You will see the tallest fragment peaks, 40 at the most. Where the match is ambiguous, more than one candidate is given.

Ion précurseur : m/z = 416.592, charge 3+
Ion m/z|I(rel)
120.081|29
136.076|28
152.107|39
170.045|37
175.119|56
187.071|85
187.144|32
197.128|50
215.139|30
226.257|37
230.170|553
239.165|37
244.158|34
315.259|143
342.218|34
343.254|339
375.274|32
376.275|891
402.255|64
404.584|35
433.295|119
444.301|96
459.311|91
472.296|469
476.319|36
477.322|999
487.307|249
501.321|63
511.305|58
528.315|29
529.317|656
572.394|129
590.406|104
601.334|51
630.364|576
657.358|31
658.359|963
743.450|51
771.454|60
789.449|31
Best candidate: [TMT6plex]-LEGELTK[TMT6plex]
Conf.: 0.99
PTMs: a TMT 6/10/11-plex tag on the N-terminus and a TMT 6/10/11-plex tag on K7 | Formula: C50[13C]8H100N10[15N]2O17 | Backbone bonds with an ion: 6 of 6 | Protein: Spliceosome associated factor 3, U4/U6 recycling protein (SART3, Q15020) | Position in protein: 124-130 | Taxon: Homo sapiens | Observed mass: 1246.754 Da | Residues whose order the peaks leave open: none
Interpreted peaks: y1 +K[TMT6plex] = 376.275 | y2 +T = 477.322 | y2++ = 239.165 | y3 +L = 590.406 | b1 +[TMT6plex]-L = 343.254 | b2 +E = 472.296 | b3 +G = 529.317 | b4 +E = 658.359 | y2-H2O = 459.311 | y3-H2O = 572.394 | b3-H2O = 511.305 | a1 = 315.259 | a2 = 444.301 | a3 = 501.321 | a4 = 630.364 | int. EG = 187.071 | int. LT-CO = 187.144 | int. LT-H2O = 197.128 | int. LT = 215.139 | intact tag = 230.170

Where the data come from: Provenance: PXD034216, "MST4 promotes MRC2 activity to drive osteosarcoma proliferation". The sample under study is from Homo sapiens. Sample conditions: strain: SaOS-2; material: osteosarcoma cells; tmt mix: MST4 overexpression and empty vector control, three replicates each. Proteolysis: trypsin. MS instrument: Orbitrap Fusion | fragmentation: HCD.